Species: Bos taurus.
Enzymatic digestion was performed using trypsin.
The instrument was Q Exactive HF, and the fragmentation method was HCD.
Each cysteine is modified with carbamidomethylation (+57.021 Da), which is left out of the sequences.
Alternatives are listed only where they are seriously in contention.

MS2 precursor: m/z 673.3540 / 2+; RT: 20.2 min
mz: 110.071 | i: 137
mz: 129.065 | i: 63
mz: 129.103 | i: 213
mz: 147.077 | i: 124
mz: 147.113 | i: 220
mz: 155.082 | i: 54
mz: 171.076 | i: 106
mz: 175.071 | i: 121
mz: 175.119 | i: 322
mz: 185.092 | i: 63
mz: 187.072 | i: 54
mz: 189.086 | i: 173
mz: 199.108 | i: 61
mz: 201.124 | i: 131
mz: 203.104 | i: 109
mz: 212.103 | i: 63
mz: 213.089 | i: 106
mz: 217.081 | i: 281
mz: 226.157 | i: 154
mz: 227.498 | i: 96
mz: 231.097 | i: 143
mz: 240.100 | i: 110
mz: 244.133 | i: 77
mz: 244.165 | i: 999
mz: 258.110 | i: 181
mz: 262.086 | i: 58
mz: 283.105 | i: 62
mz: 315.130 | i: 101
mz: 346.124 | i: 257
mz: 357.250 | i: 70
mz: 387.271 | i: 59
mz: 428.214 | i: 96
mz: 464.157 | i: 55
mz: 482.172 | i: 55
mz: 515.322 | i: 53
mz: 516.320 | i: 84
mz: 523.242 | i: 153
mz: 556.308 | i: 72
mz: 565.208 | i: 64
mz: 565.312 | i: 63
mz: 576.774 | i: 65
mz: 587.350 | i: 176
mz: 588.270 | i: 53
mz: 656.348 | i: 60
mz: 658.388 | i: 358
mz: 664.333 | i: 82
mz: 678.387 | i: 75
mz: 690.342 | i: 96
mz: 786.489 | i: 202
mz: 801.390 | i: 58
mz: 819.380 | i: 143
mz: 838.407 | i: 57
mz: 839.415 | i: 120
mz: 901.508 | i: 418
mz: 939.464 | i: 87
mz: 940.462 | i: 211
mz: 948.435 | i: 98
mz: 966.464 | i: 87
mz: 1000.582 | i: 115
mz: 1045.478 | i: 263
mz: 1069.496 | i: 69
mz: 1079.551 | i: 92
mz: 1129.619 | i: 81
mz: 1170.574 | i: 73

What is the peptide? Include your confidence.
SEEVDKAAEVIR
Estimated confidence: very high, 99%
Alternatives: none close

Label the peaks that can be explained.
175.119 is y1, 189.086 is a2, 217.081 is b2, 346.124 is b3, 387.271 is y3, 556.308 is y10-H2O^2, 565.312 is y10^2, 587.350 is y5, 658.388 is y6, 786.489 is y7, 901.508 is y8, 1000.582 is y9, 1129.619 is y10

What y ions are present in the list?
y1, y3, y5, y6, y7, y8, y9 and y10.